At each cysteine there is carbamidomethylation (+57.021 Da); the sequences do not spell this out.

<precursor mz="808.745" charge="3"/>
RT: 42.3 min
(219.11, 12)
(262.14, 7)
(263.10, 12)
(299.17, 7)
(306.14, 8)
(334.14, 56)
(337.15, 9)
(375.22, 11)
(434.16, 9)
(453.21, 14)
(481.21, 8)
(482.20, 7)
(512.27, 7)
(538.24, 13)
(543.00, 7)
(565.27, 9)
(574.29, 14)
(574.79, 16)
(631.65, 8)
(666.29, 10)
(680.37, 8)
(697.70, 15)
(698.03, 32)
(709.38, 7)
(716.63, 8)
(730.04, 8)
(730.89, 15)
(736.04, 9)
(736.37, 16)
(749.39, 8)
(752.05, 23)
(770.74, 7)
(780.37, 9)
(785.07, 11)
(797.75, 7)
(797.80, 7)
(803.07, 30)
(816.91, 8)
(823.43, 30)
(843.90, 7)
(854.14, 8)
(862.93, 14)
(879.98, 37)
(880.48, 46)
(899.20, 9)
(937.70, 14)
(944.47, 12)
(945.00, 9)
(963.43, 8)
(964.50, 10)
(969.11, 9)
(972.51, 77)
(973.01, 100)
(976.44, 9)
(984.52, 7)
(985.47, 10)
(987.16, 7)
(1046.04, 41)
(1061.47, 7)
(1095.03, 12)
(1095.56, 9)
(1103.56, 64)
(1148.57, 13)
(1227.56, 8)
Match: AFDFGQLNATLVGNINDMKIDK
How sure: firm, 99%
Molecular formula: C107H170N28O34S; Explained intensity: 69%; Backbone bonds with an ion: 13 of 21; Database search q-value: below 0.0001; Observed mass: 2423.213 Da
Fragment assignments:
262.14,y2
375.22,y3
749.39,y6
574.29,y10^2
680.37,y12^2
730.89,y13^2
823.43,y15^2
879.98,y16^2
972.51,y18^2
1046.04,y19^2
697.70,y19^3
1103.56,y20^2
736.04,y20^3
785.07,y21^3
219.11,b2
334.14,b3
481.21,b4
538.24,b5
666.29,b6
1095.03,y20-NH3^2
306.14,a3
803.07,parent-NH3^3
263.10,internal-FD
299.17,internal-GQL
574.79,y10^2 iso1
698.03,y19^3 iso1
736.37,y20^3 iso1
880.48,y16^2 iso1
973.01,y18^2 iso1

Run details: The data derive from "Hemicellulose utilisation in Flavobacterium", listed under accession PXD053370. The analysed material came from Flavobacterium sp. F52. Cultures harvested at mid-late growth, lysed by boiling in LDS buffer, single SDS-PAGE gel band excised, reduced/alkylated, trypsin digested; nanoLC-ESI-MS/MS on Orbitrap Fusion, 60 min gradient, 25 cm column; MaxQuant LFQ. The sample: strain: DSM2064 (UW101); material: whole cells; medium: minimal A medium with glucose. Cleaved with trypsin. Measurements were performed with Orbitrap Fusion as the instrument.